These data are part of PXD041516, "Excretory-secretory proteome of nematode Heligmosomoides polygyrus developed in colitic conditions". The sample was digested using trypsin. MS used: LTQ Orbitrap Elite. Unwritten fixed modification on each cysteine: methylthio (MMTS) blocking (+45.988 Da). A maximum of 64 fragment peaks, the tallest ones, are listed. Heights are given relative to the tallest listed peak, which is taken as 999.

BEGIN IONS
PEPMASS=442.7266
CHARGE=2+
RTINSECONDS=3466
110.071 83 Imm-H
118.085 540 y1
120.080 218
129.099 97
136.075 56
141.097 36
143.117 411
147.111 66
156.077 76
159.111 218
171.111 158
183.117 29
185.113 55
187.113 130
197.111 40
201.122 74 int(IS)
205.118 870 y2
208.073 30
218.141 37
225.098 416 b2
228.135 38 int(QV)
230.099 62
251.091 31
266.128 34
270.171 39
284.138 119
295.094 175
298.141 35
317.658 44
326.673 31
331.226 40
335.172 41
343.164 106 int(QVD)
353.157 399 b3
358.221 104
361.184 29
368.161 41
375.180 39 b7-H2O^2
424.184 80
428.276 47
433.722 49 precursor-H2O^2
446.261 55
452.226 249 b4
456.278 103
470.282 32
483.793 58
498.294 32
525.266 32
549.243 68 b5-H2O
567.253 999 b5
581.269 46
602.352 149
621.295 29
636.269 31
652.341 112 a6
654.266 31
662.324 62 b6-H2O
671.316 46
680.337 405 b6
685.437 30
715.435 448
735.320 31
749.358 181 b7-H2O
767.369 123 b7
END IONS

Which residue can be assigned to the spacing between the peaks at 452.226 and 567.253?
That is a gap of 115.027, so it matches aspartate (D) (residue mass 115.027).

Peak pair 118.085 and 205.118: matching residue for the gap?
Observed 87.033, residue mass 87.032, matched to serine (S).

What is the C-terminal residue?
That is valine (V).

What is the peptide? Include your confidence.
SHQVDISV 99%

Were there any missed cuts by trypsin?
There are none.

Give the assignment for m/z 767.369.
The signal at m/z 767.369 is annotated b7: the first 7 residues (SHQVDIS), charge 1+.

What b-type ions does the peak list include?
b2, b3, b4, b5, b6 and b7.

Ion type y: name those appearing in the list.
y1 and y2.